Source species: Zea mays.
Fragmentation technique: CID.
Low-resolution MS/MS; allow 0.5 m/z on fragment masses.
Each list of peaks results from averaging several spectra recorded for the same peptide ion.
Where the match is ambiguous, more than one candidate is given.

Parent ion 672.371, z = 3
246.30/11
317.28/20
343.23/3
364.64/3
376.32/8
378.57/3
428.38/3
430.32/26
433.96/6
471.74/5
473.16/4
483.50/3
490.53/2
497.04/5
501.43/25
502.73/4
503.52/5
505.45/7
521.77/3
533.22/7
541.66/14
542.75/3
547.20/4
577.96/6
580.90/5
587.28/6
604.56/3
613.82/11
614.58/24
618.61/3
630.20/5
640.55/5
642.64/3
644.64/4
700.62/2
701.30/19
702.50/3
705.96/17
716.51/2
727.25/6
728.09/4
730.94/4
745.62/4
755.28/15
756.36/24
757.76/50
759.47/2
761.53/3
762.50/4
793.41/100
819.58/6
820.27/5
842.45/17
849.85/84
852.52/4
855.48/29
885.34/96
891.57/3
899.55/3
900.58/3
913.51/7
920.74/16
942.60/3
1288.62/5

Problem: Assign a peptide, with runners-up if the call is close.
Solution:
* [TMT6plex]-LC[Carbamidomethyl]PGVVSC[Carbamidomethyl]ADILAIAAR: 99%

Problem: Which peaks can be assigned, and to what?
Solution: 793.41 b13++, 885.34 b15++, 849.85 b14++, 757.76 b12++, 855.48 b6, 430.32 y4, 501.43 y5, 614.58 y6, 756.36 b5, 317.28 y3, 701.30 b11++, 842.45 y8, 246.30 y2, 913.51 y9, 503.52 b2, 1288.62 b10, 580.90 y11++, 343.23 b1, 942.60 b7

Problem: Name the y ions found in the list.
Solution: y2, y3, y4, y5, y6, y8, y9 and y11.

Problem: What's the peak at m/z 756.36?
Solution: m/z 756.36 is b5: the first 5 residues (LCPGV), charge 1+.

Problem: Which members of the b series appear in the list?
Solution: b1, b2, b5, b6, b7, b10, b11, b12, b13, b14 and b15.